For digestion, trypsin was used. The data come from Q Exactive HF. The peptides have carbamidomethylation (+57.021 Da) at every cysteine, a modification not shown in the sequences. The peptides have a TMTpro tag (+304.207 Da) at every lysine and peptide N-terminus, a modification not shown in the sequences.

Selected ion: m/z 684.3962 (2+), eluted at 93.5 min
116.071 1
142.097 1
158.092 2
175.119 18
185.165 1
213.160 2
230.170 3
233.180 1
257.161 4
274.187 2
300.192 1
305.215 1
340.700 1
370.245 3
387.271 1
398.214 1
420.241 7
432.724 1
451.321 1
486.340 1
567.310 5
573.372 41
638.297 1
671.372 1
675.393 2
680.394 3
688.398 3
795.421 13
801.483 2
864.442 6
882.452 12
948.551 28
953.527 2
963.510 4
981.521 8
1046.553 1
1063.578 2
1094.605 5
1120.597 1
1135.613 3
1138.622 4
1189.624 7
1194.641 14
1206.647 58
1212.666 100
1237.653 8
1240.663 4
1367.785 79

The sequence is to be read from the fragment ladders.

The neutral mass is 1366.778 Da for the 2+ precursor at m/z 684.3962.

y series, C-terminal end first, starting from the mass of water plus a proton (19.018):
y1 175.119: +156.101 = R
y2 274.187: +99.068 = V
y3 387.271: +113.084 = L/I
y4 486.340: +99.069 = V
y5 573.372: +87.032 = S
y6 688.398: +115.026 = D
y7 801.483: +113.085 = L/I
y8 948.551: +147.068 = F
Whole peptide (MH+) minus the last y ion: 419.23 = D with the terminal +304.21

Starting from a proton (1.007), the b series reads from the N-terminus:
b1 420.241: +419.234 = D with the terminal +304.21
b2 567.310: +147.069 = F
b3 680.394: +113.084 = L/I
b4 795.421: +115.027 = D
b5 882.452: +87.031 = S
b6 981.521: +99.069 = V
b7 1094.605: +113.084 = L/I
Remainder from the last b ion to MH+ minus water: 255.17 = perhaps R + V (order unknown)

The peptide that matches is DFIDSVLVR, with a calculated mass of 1366.778 Da. These steps cannot tell L from I.

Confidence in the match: confident, 99%
Identified fragments: y1-NH3 at 158.092, y1 at 175.119, y2-NH3 at 257.161, y2 at 274.187, internal-SVL at 300.192, whole tag at 305.215, y3-NH3 at 370.245, y3 at 387.271, b1 at 420.241, y4 at 486.340, b2 at 567.310, y5 at 573.372, y6-NH3 at 671.372, p-H2O(2+) at 675.393, b3 at 680.394, y6 at 688.398, b4 at 795.421, y7 at 801.483, b5-H2O at 864.442, b5 at 882.452, y8 at 948.551, a6 at 953.527, b6-H2O at 963.510, b6 at 981.521, b7 at 1094.605, p at 1367.785